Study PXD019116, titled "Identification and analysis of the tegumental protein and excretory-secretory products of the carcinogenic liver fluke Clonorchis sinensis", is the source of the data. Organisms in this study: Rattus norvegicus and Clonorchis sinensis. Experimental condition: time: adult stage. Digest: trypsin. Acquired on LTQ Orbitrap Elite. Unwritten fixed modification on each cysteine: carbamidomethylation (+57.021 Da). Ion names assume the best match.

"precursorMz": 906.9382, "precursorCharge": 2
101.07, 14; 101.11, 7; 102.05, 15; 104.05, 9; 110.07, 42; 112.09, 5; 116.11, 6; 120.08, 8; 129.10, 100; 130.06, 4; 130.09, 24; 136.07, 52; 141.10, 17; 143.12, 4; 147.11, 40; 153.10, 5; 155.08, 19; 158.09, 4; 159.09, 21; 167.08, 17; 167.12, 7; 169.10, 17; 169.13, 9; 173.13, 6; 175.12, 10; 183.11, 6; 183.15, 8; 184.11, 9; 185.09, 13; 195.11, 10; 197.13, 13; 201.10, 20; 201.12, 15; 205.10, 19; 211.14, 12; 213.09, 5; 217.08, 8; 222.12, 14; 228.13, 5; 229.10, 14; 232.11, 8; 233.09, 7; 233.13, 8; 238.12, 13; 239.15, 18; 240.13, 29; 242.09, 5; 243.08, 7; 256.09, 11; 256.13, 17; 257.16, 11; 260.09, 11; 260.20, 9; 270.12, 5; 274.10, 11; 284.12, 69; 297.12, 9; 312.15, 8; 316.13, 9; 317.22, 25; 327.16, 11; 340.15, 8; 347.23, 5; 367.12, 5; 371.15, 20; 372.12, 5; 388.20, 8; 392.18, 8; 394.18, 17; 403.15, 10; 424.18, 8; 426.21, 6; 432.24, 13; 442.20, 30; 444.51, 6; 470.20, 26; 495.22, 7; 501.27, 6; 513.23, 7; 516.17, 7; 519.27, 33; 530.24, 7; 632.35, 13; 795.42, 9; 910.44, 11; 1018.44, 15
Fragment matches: y1 = 147.11 | y2 = 260.20 | y3 = 317.22 | y4 = 432.24 | y5 = 519.27 | y6 = 632.35 | y7 = 795.42 | y8 = 910.44 | b2 = 257.16 | b3 = 388.20 | b9 = 1018.44 | y1-H2O = 129.10 | y1-NH3 = 130.09 | y5-H2O = 501.27 | b2-H2O = 239.15 | b2-NH3 = 240.13 | a1 = 101.11 | internal EGS-H2O = 256.09 | internal SDG = 260.09 | internal EGS = 274.10 | internal IDY = 392.18 | internal EGSE = 403.15 | Imm-Q = 101.07 | Imm-E = 102.05 | Imm-M = 104.05 | Imm-Y = 136.07
Assignment: KQMEGSEIDYLSDGLK (0.99)
Mods: none
Elemental formula: C77H125N19O29S
Theoretical neutral mass: 1811.8611 Da
Precursor mass error: +0.4 ppm
Share of listed intensity explained: 42%
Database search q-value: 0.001
Precursor neutral mass: 1811.862 Da
Residues the ladder does not order: K1-Q2, E4-I8